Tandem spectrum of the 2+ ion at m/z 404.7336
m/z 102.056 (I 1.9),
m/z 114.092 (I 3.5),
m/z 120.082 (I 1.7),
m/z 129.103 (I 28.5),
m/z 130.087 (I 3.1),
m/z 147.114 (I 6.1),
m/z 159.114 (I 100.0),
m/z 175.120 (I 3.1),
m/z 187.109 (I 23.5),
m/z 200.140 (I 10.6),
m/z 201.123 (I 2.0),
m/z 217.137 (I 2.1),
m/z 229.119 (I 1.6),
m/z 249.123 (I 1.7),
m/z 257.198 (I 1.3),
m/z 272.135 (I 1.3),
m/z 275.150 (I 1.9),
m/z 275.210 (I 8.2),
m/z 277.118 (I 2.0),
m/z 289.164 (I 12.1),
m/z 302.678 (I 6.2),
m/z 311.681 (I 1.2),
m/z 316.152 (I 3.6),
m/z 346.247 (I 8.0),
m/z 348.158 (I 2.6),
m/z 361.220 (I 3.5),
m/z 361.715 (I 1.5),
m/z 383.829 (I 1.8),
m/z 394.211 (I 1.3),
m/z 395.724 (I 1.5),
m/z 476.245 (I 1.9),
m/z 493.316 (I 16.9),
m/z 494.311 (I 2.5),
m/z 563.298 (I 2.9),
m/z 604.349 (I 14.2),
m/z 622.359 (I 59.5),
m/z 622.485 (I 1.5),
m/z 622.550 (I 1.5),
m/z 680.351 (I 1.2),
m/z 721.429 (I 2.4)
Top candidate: SVEFAKK, probability 99%
Modified residues: none
Chemical formula: C37H61N9O11
Calculated monoisotopic mass: 807.4491 Da
Error: +4.4 ppm
Intensity explained: 88%
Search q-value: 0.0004
Order taken from the database: none
Peak labels:
m/z 102.056: imm E
m/z 120.082: imm F
m/z 129.103: y1-H2O
m/z 130.087: y1-NH3
m/z 147.114: y1
m/z 159.114: a2
m/z 187.109: b2
m/z 200.140: int AK
m/z 201.123: int VE-CO
m/z 229.119: int VE
m/z 249.123: int EF-CO
m/z 257.198: y2-H2O
m/z 275.210: y2
m/z 277.118: int EF
m/z 302.678: y5-H2O 2+
m/z 311.681: y5 2+
m/z 316.152: b3
m/z 346.247: y3
m/z 348.158: int EFA
m/z 361.220: y6 2+
m/z 493.316: y4
m/z 604.349: y5-H2O
m/z 622.359: y5
m/z 721.429: y6

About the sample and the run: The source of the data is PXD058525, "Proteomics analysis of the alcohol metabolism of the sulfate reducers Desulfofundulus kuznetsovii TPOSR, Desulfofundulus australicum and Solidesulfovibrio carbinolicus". Sample details: material: cells; genotype: wild type; treatment: electron donor: ethanol; dose: 20 mM; medium: sulfate basal medium with cobalt and vitamin B12; time: mid-exponential phase. Peptides were produced with trypsin as the protease. MS/MS on Orbitrap Exploris 480, fragmentation by HCD.